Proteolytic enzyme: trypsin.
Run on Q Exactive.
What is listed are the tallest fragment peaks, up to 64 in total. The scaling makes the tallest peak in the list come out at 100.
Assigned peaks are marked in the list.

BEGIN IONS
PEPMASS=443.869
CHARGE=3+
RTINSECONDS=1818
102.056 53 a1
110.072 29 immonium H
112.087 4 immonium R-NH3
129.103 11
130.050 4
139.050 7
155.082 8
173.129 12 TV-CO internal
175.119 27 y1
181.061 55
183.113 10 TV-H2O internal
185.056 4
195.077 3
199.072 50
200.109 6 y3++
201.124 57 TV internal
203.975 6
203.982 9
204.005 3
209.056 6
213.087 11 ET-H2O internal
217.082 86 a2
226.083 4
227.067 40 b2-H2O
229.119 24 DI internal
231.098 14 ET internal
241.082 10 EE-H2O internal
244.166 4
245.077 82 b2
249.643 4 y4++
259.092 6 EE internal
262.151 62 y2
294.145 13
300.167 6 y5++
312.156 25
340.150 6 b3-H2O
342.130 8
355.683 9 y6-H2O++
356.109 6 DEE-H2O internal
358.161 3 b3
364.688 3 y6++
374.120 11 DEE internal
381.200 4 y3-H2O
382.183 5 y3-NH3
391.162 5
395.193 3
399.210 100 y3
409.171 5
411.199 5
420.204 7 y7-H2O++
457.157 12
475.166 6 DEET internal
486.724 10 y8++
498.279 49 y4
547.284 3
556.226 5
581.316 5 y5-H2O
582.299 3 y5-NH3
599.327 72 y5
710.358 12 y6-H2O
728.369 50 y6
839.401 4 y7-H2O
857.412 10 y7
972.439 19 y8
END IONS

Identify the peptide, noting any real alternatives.
EDIDEETVHSR - 0.99

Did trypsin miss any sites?
None present.

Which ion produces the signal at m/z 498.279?
Ion y4 is the peak at m/z 498.279: the last 4 residues (VHSR), charge 1+.